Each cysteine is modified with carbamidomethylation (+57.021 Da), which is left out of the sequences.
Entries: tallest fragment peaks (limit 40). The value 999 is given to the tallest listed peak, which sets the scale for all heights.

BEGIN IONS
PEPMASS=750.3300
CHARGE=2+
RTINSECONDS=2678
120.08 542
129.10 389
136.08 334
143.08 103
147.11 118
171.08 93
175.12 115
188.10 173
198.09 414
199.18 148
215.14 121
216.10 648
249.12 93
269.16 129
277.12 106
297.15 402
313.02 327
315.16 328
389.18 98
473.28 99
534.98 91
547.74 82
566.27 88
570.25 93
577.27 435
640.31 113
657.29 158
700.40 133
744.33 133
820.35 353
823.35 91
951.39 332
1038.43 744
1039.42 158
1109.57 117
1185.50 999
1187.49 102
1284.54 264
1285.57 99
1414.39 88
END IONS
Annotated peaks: 147.11 (y(1)) | 570.25 (y(4)) | 657.29 (y(5)) | 820.35 (y(6)) | 951.39 (y(7)) | 1038.43 (y(8)) | 1185.50 (y(9)) | 216.10 (b(2)) | 315.16 (b(3)) | 129.10 (y(1)-H2O) | 389.18 (y(3)-H2O) | 198.09 (b(2)-H2O) | 297.15 (b(3)-H2O) | 188.10 (a(2)) | 120.08 (imm F) | 136.08 (imm Y)
Leading candidate: NTVFSMYSYEMK - very high, 99%
Formula: C67H98N14O21S2; Precursor mass error: -1.2 ppm; Matched intensity: 65%; Bond coverage: 8 of 11; From protein: Complement C1q tumor necrosis factor-related protein 3 (C1QTNF3, Q9BXJ4); Location: 187-198; Neutral mass: 1498.645 Da; Order taken from the database: N1-T2, Y9-M11

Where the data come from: Organism: Homo sapiens. How were the ions fragmented? By HCD.